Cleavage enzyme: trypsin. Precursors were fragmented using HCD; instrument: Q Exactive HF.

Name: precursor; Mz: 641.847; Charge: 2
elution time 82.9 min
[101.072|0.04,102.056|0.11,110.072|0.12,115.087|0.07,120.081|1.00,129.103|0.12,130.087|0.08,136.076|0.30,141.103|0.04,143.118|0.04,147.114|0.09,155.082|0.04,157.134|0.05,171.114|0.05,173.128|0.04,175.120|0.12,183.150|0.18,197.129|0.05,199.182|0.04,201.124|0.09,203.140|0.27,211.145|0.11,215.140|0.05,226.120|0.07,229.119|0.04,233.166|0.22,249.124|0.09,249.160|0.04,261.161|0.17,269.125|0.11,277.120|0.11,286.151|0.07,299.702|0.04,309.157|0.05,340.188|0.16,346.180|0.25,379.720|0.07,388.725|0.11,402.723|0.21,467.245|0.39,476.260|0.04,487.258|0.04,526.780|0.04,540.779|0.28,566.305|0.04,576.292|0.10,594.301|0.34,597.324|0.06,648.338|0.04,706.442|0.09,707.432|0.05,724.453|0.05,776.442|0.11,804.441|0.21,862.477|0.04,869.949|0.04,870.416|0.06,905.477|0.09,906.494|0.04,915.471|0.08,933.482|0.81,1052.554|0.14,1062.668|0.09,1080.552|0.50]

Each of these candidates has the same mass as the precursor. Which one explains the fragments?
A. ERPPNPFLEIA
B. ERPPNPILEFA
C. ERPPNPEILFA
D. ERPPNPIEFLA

Pick D, ERPPNPIEFLA.

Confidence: 99%
Peak assignments:
a_1: 102.056
imm F: 120.081
internal PI-CO: 183.150
y_2: 203.140
internal PI: 211.145
internal FL-CO: 233.166
internal EF-CO: 249.124
internal FL: 261.161
b_2-NH3: 269.125
internal EF: 277.120
b_2: 286.151
internal PPN: 309.157
internal PIE: 340.188
b_6 2+: 346.180
b_7 2+: 402.723
b_8 2+: 467.245
internal PIEF: 487.258
b_9 2+: 540.779
a_5: 566.305
b_5-H2O: 576.292
b_5: 594.301
b_10 2+: 597.324
internal PPNPIE: 648.338
a_7: 776.442
b_7: 804.441
b_8-H2O: 915.471
b_8: 933.482
a_9: 1052.554
b_9: 1080.552